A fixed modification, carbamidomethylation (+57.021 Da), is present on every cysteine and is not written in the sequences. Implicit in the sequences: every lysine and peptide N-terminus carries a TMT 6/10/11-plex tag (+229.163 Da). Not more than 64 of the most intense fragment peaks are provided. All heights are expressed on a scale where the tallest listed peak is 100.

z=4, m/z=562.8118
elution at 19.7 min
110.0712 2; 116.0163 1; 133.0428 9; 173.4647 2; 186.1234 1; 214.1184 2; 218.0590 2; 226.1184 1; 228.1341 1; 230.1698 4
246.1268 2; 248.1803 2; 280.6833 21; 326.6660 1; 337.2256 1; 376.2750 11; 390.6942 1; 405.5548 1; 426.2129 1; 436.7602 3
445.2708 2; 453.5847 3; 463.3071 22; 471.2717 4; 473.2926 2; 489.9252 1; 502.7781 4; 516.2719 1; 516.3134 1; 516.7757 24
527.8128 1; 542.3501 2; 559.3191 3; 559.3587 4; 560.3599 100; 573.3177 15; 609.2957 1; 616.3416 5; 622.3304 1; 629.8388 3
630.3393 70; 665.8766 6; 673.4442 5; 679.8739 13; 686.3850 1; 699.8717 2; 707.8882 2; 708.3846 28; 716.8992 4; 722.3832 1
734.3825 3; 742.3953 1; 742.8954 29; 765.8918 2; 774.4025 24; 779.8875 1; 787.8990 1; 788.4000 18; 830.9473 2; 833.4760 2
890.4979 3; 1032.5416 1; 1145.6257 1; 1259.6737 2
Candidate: RGTLGGTCLNVGCIPSK - 99%
Chemical formula: C89[13C]8H168N26[15N]2O28S2
Mass error: -2.3 ppm
Bond coverage: 10 of 16
Residues whose order the peaks leave open: R1-T7
Assignments: imm. C(cam) 133.04 | int. NV-CO 186.12 | int. NV 214.12 | int. GC 218.06 | int. LN 228.13 | cleaved tag 230.17 | y3(2+) 280.68 | y4(2+) 337.23 | y1 376.28 | b7(2+) 436.76 | y2 463.31 | b8(2+) 516.78 | y3-H2O 542.35 | y3 560.36 | b9(2+) 573.32 | b10(2+) 630.34 | y4 673.44 | b11(2+) 679.87 | b12-NH3(2+) 699.87 | b12(2+) 708.38 | b13-NH3(2+) 779.89 | y13-NH3(2+) 787.90 | b13(2+) 788.40 | y5 833.48 | y6 890.50 | b8 1032.54 | b9 1145.63 | b10 1259.67

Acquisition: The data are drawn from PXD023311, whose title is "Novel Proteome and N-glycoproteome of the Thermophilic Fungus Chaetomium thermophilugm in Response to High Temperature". Species sampled: Thermochaetoides thermophila. Sample details: strain: CGMCC 3.17990; material: mycelium; medium: CCM medium; time: 3 days growth; temperature: 30, 50 and 55 °C mixed in one TMT set; fraction: 15. For digestion, trypsin was used. Acquisition details: instrument Q Exactive Plus, fragmentation HCD.